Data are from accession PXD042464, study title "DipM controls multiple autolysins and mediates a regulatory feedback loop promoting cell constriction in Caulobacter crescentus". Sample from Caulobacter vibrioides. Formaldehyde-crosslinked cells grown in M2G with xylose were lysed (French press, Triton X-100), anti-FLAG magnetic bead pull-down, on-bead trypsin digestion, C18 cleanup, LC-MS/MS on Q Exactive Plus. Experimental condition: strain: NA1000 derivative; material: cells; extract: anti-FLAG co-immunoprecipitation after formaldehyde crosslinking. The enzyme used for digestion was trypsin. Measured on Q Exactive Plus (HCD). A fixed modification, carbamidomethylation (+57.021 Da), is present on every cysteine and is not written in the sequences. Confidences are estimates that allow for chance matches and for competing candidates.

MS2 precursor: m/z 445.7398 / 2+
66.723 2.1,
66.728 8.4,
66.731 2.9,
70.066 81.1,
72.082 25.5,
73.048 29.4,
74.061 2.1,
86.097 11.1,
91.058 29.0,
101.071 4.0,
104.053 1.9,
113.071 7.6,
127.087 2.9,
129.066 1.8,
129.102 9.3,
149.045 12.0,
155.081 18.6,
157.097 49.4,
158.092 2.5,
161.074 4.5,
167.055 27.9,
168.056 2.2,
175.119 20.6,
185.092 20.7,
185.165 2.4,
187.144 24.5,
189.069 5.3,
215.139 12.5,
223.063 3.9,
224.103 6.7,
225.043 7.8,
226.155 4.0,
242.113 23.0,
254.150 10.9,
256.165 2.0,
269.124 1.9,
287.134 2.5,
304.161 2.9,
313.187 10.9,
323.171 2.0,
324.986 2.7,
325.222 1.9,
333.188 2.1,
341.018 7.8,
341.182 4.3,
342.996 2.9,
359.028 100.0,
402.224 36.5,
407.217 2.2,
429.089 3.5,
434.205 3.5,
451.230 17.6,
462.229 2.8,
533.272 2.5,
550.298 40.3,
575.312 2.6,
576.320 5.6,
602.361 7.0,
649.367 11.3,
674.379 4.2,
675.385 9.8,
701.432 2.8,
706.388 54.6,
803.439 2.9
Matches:
- SPGVVFER (0.99)
Modified residues: none
Error: -0.8 ppm
Explained intensity: 55%
From protein: Soluble lytic murein transglycosylase SdpA (sdpA, A0A0H3C7P1)
Position in protein: 264-271
Taxon: Caulobacter vibrioides
Neutral mass: 889.465 Da
Specificity: one end was not made by the enzyme
Stretches of unproven order: none
Peak assignments:
70.066 → imm. P
72.082 → imm. V
127.087 → int(PG-CO)
155.081 → int(PG)
157.097 → a2
158.092 → y1-NH3
175.119 → y1
185.092 → b2
224.103 → b3-H2O
242.113 → b3
254.150 → int(PGV)
256.165 → int(GVV)
287.134 → y2-NH3
304.161 → y2
313.187 → a4
323.171 → b4-H2O
341.182 → b4
402.224 → y7^2+
434.205 → y3-NH3
451.230 → y3
533.272 → y4-NH3
550.298 → y4
649.367 → y5
706.388 → y6
803.439 → y7